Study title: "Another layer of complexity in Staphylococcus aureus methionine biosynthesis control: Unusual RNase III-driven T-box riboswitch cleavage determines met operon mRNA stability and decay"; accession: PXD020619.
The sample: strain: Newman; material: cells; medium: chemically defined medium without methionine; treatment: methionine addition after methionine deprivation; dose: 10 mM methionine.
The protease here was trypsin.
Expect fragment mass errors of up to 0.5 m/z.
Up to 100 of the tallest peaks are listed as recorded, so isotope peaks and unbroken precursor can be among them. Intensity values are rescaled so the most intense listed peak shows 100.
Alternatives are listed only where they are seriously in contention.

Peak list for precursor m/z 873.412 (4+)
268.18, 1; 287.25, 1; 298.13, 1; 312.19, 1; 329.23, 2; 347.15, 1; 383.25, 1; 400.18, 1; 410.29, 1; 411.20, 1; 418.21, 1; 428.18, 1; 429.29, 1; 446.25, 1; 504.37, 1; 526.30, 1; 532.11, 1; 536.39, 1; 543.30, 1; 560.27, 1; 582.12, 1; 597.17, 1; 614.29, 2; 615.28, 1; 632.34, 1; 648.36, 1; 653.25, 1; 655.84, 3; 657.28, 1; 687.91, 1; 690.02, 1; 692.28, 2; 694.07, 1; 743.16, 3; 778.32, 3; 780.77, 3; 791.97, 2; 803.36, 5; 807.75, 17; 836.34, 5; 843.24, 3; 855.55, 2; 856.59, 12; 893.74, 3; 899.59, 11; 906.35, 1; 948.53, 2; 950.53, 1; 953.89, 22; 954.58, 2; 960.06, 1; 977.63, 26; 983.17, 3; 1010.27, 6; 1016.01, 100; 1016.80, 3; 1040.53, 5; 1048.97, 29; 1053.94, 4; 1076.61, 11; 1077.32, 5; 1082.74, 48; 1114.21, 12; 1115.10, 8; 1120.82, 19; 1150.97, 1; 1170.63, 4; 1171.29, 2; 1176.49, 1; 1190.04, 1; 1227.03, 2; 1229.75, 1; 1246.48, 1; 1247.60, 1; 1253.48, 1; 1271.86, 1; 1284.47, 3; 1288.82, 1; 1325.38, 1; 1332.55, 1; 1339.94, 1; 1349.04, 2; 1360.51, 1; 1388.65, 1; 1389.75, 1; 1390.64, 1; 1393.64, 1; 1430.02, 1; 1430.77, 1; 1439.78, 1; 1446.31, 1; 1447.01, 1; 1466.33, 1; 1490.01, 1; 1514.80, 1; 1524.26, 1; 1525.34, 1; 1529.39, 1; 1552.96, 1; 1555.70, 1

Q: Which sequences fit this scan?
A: MNTVDAYENLLFDC(cam)LK(+8)GDATNFTHWEELK(+8) (confident, 99%)

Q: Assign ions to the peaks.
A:
| m/z | ion |
|---|---|
| 329.23 | b3-H2O |
| 655.84 | y16(3+) |
| 692.28 | y11(2+) |
| 743.16 | y18(3+) |
| 780.77 | y19(3+) |
| 856.59 | y21(3+) |
| 899.59 | y22(3+) |
| 953.89 | y23(3+) |
| 977.63 | y24(3+) |
| 983.17 | y16(2+) |
| 1016.01 | y25(3+) |
| 1040.53 | y17(2+) |
| 1048.97 | y26(3+) |
| 1076.61 | y27-H2O(3+) |
| 1082.74 | y27(3+) |
| 1114.21 | y18(2+) |
| 1120.82 | y28(3+) |
| 1170.63 | y19(2+) |
| 1227.03 | y20(2+) |
| 1284.47 | y21(2+) |
| 1349.04 | y22(2+) |